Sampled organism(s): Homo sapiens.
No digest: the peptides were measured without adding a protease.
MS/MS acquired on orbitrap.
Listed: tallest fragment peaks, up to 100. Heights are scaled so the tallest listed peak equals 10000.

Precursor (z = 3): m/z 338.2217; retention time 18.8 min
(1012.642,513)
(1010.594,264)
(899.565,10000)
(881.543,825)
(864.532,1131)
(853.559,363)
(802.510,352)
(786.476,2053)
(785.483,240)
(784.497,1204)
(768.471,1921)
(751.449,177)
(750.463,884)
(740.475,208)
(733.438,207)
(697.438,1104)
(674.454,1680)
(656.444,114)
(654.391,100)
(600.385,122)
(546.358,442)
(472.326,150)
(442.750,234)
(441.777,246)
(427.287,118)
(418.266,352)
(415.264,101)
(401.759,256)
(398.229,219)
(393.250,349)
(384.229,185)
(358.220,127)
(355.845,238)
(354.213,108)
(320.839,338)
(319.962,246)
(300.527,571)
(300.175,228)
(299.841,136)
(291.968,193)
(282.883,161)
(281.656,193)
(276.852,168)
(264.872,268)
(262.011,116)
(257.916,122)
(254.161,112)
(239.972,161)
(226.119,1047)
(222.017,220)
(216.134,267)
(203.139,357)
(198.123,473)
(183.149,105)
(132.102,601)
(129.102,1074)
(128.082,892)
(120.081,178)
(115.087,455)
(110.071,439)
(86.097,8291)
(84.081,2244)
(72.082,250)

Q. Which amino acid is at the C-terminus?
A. It is leucine or isoleucine (L/I).

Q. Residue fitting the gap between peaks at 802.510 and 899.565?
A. The step is 97.055; proline (P) has residue mass 97.053 and matches it.

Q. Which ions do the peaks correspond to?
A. y1 (132.102); y2 (203.139); y4 (418.266); y5 (546.358); y6 (674.454); y7 (802.510); y7(2+) (401.759); y8 (899.565); y8(3+) (300.527); b8 (881.543); y6-18 (656.444); y7-18 (784.497); y7-17 (785.483); y7-17(2+) (393.250); y8-17(2+) (441.777); b8-17 (864.532); a2 (183.149); a8 (853.559); parent (1012.642); PQ-28 internal (198.123); KS internal (216.134); PQ internal (226.119); PQK internal (354.213); KSKA internal (415.264); KKSK internal (472.326); PQKKSK internal (697.438); imm. K-17 (84.081); imm. L/I (86.097)

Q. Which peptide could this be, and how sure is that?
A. LPQKKSKAL (0.99)